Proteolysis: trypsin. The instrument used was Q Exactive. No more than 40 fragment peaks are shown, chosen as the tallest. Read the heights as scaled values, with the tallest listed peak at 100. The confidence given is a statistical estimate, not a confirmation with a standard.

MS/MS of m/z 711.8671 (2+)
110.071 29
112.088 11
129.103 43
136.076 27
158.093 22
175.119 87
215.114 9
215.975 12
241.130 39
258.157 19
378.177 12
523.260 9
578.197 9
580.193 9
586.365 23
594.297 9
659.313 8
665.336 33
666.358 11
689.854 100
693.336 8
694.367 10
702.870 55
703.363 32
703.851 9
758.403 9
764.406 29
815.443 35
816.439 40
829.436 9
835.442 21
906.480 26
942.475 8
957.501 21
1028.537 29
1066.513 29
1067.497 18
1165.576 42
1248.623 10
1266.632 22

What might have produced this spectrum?
TRVC[Carbamidomethyl]AAVAAGAYGR
Reliability: 0.99
Could also be: none close

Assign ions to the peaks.
175.119 y1
702.870 p-18(2+)
1165.576 y12
241.130 b2-17
665.336 y7
703.363 p-17(2+)
1066.513 y11
764.406 y8
1028.537 b11
136.076 imm. Y
906.480 y10
158.093 y1-17
835.442 y9
957.501 b10
258.157 b2
378.177 y3-17
112.088 imm. R-17
1248.623 b13
523.260 y5
594.297 y6
829.436 b8
758.403 b7
215.114 y2-17